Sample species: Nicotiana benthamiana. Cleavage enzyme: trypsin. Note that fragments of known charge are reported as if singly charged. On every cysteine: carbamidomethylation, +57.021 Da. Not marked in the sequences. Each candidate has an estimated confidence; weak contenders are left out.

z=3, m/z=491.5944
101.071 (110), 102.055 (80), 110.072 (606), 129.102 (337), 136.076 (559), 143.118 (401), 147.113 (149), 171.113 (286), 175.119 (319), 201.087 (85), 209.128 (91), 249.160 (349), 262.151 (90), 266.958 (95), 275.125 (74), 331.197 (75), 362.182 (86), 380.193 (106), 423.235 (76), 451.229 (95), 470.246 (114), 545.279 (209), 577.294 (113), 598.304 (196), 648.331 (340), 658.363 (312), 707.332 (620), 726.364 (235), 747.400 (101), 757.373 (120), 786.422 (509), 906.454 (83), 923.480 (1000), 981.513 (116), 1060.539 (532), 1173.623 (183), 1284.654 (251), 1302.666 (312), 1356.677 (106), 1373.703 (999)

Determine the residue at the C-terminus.
R (arginine).

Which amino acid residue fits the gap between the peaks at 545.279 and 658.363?
Observed 113.084, residue mass 113.084, matched to leucine or isoleucine (L/I).

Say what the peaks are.
y7: 923.480
y11: 1373.703
immonium H: 110.072
y8: 1060.539
y6: 786.422
a2: 143.118
y1: 175.119
y5: 658.363
y10: 1302.666
b2: 171.113
y10-H2O: 1284.654
y4: 545.279
y9: 1173.623
b10-NH3++: 577.294
immonium Q: 101.071
internal-ELH: 380.193
y11-NH3: 1356.677
internal-AELH: 451.229
internal-ELH-H2O: 362.182
internal-AE: 201.087
y7-NH3: 906.454
immonium E: 102.055
internal-HH: 275.125

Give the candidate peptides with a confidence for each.
  VAELHHQLNQQR	very strong

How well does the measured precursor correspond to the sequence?
A theoretical m/z of 491.5954 puts the error at -2.1 ppm.

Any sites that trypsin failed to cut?
Missed sites: 0.

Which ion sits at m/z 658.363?
At m/z 658.363 the ion is y5, which denotes the last 5 residues (LNQQR), charge 1+.

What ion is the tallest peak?
Peak at m/z 923.480, assigned y7: the last 7 residues (HQLNQQR), charge 1+.